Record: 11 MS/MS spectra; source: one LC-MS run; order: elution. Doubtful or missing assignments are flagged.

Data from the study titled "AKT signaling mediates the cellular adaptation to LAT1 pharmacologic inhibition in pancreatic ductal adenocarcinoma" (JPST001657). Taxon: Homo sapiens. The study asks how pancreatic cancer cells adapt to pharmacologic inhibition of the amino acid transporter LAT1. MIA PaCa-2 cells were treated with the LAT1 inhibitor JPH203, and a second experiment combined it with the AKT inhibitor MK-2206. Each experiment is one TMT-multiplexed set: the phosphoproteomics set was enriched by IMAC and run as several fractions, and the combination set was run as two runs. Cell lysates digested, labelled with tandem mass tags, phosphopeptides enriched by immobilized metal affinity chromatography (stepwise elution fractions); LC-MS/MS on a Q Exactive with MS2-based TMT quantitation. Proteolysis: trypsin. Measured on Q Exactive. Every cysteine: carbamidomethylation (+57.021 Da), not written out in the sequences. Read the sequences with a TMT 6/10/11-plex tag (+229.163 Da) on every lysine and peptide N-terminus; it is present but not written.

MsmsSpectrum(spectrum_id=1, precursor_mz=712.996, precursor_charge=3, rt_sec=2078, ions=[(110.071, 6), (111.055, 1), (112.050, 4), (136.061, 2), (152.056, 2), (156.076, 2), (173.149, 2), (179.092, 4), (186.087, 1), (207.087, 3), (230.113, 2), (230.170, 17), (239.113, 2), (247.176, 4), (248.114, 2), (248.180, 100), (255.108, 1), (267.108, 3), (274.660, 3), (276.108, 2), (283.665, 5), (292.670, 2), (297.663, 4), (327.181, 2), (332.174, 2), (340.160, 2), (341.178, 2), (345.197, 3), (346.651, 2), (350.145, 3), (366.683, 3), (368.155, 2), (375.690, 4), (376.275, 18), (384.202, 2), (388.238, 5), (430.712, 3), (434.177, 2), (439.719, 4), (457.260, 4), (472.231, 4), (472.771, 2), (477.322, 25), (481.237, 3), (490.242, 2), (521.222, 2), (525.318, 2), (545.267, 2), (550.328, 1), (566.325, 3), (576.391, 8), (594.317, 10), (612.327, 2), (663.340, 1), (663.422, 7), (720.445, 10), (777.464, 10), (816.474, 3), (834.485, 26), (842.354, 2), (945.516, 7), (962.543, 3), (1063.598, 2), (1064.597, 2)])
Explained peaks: 376.275 y1 +K, 477.322 y2 +T, 576.391 y3 +V, 663.422 y4 +S, 720.445 y5 +G, 777.464 y6 +G, 834.485 y7 +G, 962.543 y8 +Q, 1063.598 y9 +T, 388.238 b2 +AS, 346.651 b4^2+ +S[Phospho]H, 816.474 y7-18, 945.516 y8-17, 472.771 y8-18^2+, 457.260 b3-98, 594.317 b4-98, 297.663 b4-98^2+, 341.178 b5-98^2+, 186.087 int(QG), 230.113 int(QT), 110.071 imm. H, 230.170 tag ion, 1064.597 y9 isotope
Putative peptide: ASS[Phospho]HSS[Phospho]QTQGGGSVTK 65%; else ASS[Phospho]HS[Phospho]SQTQGGGSVTK 15%; else ASSHS[Phospho]S[Phospho]QTQGGGSVTK 10%
The peaks do not settle the modification site.

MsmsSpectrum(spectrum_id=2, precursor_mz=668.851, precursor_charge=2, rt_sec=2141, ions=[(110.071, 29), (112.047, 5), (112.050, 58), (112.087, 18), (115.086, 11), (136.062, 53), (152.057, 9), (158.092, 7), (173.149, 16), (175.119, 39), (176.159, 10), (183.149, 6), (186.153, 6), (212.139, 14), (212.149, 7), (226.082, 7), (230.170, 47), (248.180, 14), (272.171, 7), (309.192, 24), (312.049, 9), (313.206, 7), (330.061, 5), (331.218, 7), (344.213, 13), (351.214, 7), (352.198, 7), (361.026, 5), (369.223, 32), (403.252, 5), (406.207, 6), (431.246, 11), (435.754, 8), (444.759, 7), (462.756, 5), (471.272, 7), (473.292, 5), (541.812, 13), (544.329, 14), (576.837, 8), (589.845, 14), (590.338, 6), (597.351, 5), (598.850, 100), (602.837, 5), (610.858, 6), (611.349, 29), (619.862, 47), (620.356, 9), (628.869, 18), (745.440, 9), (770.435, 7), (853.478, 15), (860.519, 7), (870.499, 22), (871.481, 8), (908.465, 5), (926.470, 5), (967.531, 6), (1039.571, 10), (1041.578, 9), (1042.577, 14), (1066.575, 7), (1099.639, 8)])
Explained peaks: 175.119 y1 +R, 272.171 y2 +P, 369.223 y3 +P, 344.213 b1 +N, 431.246 b2 +S, 544.329 b3 +I, 158.092 y1-17, 351.214 y3-18, 352.198 y3-17, 770.435 b5-17, 870.499 b6-98, 435.754 b6-98^2+, 403.252 a2, 619.862 precursor-98^2+, 112.087 imm. R-17, 230.170 tag ion
Putative peptide: NSISRT[Phospho]PPR 98%
Modifications: phosphorylation on T6

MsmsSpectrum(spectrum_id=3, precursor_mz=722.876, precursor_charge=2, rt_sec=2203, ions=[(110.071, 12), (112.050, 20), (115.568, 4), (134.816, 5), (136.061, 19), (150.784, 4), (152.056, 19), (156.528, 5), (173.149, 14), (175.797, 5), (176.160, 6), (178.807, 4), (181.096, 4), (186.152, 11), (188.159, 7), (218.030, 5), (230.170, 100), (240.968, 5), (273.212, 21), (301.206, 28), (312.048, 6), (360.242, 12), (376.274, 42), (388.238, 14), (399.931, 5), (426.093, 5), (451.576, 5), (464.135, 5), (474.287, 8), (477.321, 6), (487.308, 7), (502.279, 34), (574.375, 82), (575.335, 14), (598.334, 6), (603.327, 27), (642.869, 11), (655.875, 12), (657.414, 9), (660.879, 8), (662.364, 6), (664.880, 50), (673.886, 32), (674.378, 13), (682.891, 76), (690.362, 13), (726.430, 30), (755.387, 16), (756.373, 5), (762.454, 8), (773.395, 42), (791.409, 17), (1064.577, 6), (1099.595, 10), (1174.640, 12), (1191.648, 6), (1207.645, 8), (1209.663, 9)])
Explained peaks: 376.274 y1 +K, 477.321 y2 +T, 574.375 y3 +P, 755.387 y4 +T[Phospho], 301.206 b1 +A, 388.238 b2 +S, 502.279 b3 +N, 603.327 b4 +T, 690.362 b5 +S, 657.414 y4-98, 773.395 b6-98, 273.212 a1, 360.242 a2, 474.287 a3, 575.335 a4, 662.364 a5, 673.886 precursor-98^2+, 230.170 tag ion
Putative peptide: ASNTST[Phospho]PTK 98%
Modifications: phosphorylation on T6

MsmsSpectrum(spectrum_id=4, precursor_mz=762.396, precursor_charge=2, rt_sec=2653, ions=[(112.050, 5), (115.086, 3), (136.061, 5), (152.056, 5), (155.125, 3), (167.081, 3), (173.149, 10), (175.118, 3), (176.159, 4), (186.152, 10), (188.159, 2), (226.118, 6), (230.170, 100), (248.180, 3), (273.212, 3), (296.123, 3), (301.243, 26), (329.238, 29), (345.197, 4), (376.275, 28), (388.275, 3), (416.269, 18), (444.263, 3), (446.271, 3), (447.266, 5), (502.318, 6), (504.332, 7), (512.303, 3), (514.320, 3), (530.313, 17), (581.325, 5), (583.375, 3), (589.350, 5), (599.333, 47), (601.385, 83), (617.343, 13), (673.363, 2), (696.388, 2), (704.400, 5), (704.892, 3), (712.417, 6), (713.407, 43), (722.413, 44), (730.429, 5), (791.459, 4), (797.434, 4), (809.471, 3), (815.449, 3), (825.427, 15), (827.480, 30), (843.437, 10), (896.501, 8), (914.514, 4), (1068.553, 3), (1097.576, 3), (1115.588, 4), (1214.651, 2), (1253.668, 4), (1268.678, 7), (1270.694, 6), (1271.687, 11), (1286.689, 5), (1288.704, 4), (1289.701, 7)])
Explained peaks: 376.275 y1 +K, 504.332 y2 +Q, 601.385 y3 +P, 730.429 y4 +E, 827.480 y5 +P, 329.238 b1 +V, 416.269 b2 +S, 530.313 b3 +N, 583.375 y3-18, 712.417 y4-18, 809.471 y5-18, 896.501 y6-98, 1097.576 y8-98, 512.303 b3-18, 599.333 b4-98, 696.388 b5-98, 825.427 b6-98, 301.243 a1, 388.275 a2, 502.318 a3, 713.407 precursor-98^2+, 226.118 int(PQ), 230.170 tag ion
Putative peptide: VSNS[Phospho]PEPQK 99%
Modifications: phosphorylation on S4

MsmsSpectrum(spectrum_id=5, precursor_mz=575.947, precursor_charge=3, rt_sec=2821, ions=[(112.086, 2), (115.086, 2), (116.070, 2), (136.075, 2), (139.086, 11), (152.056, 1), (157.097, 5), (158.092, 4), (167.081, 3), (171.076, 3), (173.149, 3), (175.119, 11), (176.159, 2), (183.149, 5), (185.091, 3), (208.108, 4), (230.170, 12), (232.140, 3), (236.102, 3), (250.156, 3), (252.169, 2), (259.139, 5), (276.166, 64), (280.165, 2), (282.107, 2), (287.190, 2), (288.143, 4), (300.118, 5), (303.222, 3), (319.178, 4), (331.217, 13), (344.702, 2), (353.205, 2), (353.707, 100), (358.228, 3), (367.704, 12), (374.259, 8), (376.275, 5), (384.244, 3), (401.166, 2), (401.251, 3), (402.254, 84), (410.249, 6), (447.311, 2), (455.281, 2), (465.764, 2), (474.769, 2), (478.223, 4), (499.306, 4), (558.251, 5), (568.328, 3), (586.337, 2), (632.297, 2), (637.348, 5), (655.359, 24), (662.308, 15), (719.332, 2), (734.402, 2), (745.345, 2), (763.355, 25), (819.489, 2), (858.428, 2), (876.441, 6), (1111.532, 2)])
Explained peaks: 175.119 y1 +R, 276.166 y2 +T, 478.223 y4 +SD, 288.143 y5^2+ +P, 662.308 y6 +S, 763.355 y7 +T, 876.441 y8 +L, 331.217 b1 +T, 402.254 b2 +A, 499.306 b3 +P, 586.337 b4 +S, 158.092 y1-17, 259.139 y2-17, 558.251 y5-17, 745.345 y7-18, 858.428 y8-18, 384.244 b2-18, 568.328 b4-18, 655.359 b5-98, 303.222 a1, 374.259 a2, 157.097 int(PS-28), 167.081 int(PS-18), 185.091 int(PS), 282.107 int(PSD-18), 300.118 int(PSD), 401.166 int(PSDT), 112.086 imm. R-17, 230.170 tag ion
Putative peptide: TAPSS[Phospho]PLTSPSDTR 98%
Modifications: phosphorylation on S5

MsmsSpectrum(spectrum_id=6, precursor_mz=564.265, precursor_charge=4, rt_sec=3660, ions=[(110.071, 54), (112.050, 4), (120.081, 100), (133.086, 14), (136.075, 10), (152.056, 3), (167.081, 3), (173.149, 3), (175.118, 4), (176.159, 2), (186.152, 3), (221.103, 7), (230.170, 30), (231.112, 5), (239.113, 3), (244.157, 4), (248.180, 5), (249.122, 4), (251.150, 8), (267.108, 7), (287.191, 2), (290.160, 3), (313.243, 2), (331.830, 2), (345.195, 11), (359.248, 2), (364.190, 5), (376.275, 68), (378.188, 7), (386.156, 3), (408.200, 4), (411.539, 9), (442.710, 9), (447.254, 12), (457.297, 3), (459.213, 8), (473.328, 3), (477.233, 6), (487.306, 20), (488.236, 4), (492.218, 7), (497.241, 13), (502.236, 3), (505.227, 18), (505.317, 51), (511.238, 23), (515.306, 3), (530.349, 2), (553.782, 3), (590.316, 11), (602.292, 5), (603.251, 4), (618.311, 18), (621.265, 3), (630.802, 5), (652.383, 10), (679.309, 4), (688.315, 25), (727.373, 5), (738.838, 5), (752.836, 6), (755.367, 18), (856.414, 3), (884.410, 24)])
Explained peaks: 376.275 y1 +K, 505.317 y2 +E, 652.383 y3 +F, 345.195 b1 +D, 505.227 b2 +C, 618.311 b3 +I, 755.367 b4 +H, 378.188 b4^2+, 884.410 b5 +E, 442.710 b5^2+, 511.238 b6^2+ +H, 359.248 y1-17, 487.306 y2-18, 244.157 y2-18^2+, 502.236 b6-18^2+, 602.292 b8-98^2+, 630.802 b9-98^2+, 688.315 b10-98^2+, 752.836 b11-98^2+, 477.233 a2, 590.316 a3, 727.373 a4, 856.414 a5, 239.113 int(HE-28), 251.150 int(IH), 267.108 int(HE), 110.071 imm. H, 120.081 imm. F, 230.170 tag ion
Putative peptide: DCIHEHLS[Phospho]GDEFEK 90%
Modifications: phosphorylation on S8

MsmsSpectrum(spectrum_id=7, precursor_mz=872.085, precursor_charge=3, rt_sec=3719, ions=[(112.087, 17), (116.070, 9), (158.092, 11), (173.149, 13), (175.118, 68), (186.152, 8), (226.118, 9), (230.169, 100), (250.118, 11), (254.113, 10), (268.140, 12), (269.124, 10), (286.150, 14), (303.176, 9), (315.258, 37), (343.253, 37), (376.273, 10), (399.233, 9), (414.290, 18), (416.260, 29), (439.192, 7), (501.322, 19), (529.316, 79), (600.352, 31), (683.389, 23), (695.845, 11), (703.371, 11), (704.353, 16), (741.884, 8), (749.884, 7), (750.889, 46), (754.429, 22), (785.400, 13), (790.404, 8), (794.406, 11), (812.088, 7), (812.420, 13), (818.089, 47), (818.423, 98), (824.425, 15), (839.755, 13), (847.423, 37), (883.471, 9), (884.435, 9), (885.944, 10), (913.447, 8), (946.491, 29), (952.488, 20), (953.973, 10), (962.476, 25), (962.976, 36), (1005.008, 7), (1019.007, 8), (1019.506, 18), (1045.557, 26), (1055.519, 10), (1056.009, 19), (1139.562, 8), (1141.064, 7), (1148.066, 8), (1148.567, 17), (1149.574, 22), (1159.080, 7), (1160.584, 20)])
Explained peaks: 175.118 y1 +R, 303.176 y2 +Q, 416.260 y3 +L, 703.371 y6 +GTE, 790.404 y7 +S, 847.423 y8 +G, 946.491 y9 +V, 1045.557 y10 +V, 1160.584 y11 +D, 750.889 y14^2+ +PSR, 343.253 b1 +L, 414.290 b2 +A, 529.316 b3 +D, 600.352 b4 +A, 818.423 b6 +M[Oxidation]A, 158.092 y1-17, 286.150 y2-17, 399.233 y3-17, 741.884 y14-18^2+, 785.400 y15-98^2+, 683.389 b5-64, 754.429 b6-64, 883.471 b7-64, 315.258 a1, 501.322 a3, 112.087 imm. R-17, 230.169 tag ion
Putative peptide: LADAM[Oxidation]AES[Phospho]PSRDVVGSGTELQR 98%
Modifications: oxidation on M5 and phosphorylation on S8

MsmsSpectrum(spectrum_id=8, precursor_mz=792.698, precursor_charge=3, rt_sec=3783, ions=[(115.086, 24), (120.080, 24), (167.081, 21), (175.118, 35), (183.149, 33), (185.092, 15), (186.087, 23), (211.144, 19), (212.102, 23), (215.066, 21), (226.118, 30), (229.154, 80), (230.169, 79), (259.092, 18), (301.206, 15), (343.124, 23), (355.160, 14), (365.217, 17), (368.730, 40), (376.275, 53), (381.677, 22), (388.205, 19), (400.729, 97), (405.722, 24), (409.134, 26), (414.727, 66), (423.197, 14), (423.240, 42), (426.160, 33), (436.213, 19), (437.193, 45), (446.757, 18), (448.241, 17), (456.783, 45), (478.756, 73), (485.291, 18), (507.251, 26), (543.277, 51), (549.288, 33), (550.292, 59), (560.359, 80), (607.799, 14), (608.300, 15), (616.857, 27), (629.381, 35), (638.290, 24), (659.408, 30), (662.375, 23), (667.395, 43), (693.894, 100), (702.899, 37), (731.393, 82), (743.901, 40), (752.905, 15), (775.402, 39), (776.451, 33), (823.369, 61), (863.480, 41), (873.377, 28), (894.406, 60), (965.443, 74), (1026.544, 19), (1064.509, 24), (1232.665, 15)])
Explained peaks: 175.118 y1 +R, 436.213 y4 +SSS, 507.251 y5 +A, 638.290 y6 +M, 823.369 y8 +GQ, 894.406 y9 +A, 965.443 y10 +A, 1064.509 y11 +V, 301.206 b1 +A, 448.241 b2 +M[Oxidation], 549.288 b3 +T, 662.375 b4 +L, 485.291 b3-64, 731.393 b5-98, 355.160 int(PQE), 230.169 tag ion
Putative peptide: AM[Oxidation]TLS[Phospho]PQEEVAAGQMASSSR 99%
Modifications: oxidation on M2 and phosphorylation on S5

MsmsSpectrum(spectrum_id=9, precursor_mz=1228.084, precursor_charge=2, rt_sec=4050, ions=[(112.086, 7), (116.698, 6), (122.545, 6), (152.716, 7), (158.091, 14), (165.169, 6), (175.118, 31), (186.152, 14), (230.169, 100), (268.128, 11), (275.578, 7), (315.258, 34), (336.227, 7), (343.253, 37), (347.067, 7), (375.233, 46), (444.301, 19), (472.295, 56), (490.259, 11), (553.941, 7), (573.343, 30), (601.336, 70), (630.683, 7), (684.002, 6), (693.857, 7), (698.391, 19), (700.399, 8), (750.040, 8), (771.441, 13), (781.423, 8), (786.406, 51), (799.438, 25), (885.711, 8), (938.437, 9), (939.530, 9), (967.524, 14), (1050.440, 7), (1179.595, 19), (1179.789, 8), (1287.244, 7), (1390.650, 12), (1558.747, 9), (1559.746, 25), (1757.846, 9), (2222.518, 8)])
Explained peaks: 175.118 y1 +R, 375.233 y3 +SL, 490.259 y4 +D, 786.406 y7 +PQA, 343.253 b1 +L, 472.295 b2 +E, 601.336 b3 +E, 698.391 b4 +P, 799.438 b5 +T, 967.524 b7 +PA, 158.091 y1-17, 1390.650 y13-98, 1558.747 y15-98, 781.423 b5-18, 315.258 a1, 444.301 a2, 573.343 a3, 771.441 a5, 939.530 a7, 112.086 imm. R-17, 230.169 tag ion
Putative peptide: LEEPTPAPSTSYS[Phospho]PQADSLR 65%; else LEEPTPAPS[Phospho]TSYSPQADSLR 10%; else LEEPTPAPSTS[Phospho]YSPQADSLR 10%; else LEEPTPAPST[Phospho]SYSPQADSLR 10%
The peaks do not settle the modification site.

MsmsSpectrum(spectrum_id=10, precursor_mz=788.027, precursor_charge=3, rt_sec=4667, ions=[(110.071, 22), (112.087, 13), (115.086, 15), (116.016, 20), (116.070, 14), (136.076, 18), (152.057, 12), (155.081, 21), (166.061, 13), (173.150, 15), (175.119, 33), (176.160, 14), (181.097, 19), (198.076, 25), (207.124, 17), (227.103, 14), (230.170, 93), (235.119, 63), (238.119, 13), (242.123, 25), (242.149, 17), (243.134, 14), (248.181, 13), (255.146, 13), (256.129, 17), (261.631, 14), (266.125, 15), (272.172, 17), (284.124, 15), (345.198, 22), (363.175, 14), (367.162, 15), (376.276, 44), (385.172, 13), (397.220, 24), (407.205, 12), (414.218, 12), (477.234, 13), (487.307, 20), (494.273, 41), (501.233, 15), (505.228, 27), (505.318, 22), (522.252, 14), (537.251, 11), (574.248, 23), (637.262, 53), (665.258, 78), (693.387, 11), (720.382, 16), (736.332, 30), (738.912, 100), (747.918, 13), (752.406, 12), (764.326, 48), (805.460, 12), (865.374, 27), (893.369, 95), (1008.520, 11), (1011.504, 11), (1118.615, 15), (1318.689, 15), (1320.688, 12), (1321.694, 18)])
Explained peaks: 397.220 y3 +HQL, 494.273 y4 +P, 805.460 y7 +PTL, 345.198 b1 +D, 505.228 b2 +C, 665.258 b3 +C, 764.326 b4 +V, 893.369 b5 +E, 242.149 y2-18, 243.134 y2-17, 477.234 a2, 637.262 a3, 736.332 a4, 865.374 a5, 238.119 int(PGT-18), 256.129 int(PGT), 284.124 int(EPG), 363.175 int(PHQ), 385.172 int(EPGT), 110.071 imm. H, 230.170 tag ion
Putative peptide: DCCVEPGTELS[Phospho]PTLPHQL 70%; else DCCVEPGT[Phospho]ELSPTLPHQL 20%
The peaks do not settle the modification site.

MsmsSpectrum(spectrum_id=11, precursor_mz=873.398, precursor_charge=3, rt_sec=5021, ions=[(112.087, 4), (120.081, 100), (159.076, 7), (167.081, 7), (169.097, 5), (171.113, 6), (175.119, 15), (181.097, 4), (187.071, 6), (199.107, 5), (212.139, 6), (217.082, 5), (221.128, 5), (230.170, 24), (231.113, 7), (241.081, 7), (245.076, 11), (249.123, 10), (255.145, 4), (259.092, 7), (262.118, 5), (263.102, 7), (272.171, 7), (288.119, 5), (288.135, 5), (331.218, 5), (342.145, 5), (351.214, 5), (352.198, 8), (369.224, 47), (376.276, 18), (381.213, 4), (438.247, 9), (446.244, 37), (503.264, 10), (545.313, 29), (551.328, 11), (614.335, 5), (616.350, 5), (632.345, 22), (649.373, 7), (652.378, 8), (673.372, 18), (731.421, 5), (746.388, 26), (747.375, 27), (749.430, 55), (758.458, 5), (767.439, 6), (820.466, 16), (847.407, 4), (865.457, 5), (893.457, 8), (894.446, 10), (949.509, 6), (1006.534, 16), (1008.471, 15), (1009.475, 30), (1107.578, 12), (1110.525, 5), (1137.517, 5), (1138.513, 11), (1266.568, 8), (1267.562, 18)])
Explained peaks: 175.119 y1 +R, 272.171 y2 +P, 369.224 y3 +P, 847.407 y7, 331.218 b1 +T, 446.244 b2 +D, 545.313 b3 +V, 632.345 b4 +S, 746.388 b5 +N, 893.457 b6 +F, 1137.517 b8 +DE, 1266.568 b9 +E, 255.145 y2-17, 351.214 y3-18, 352.198 y3-17, 438.247 y4-98, 551.328 y5-98, 652.378 y6-98, 749.430 y7-98, 820.466 y8-98, 949.509 y9-98, 1006.534 y10-98, 1107.578 y11-98, 614.335 b4-18, 865.457 a6, 159.076 int(TG), 169.097 int(AP), 171.113 int(PT-28), 181.097 int(PT-18), 187.071 int(GE), 199.107 int(PT), 217.082 int(DE-28), 221.128 int(FT-28), 231.113 int(FT-18), 241.081 int(EE-18), 245.076 int(DE), 249.123 int(FT), 259.092 int(EE), 262.118 int(NF), 263.102 int(FD), 288.119 int(TGE), 112.087 imm. R-17, 120.081 imm. F, 230.170 tag ion
Putative peptide: TDVSNFDEEFTGEAPTLS[Phospho]PPR 99%
Modifications: phosphorylation on S18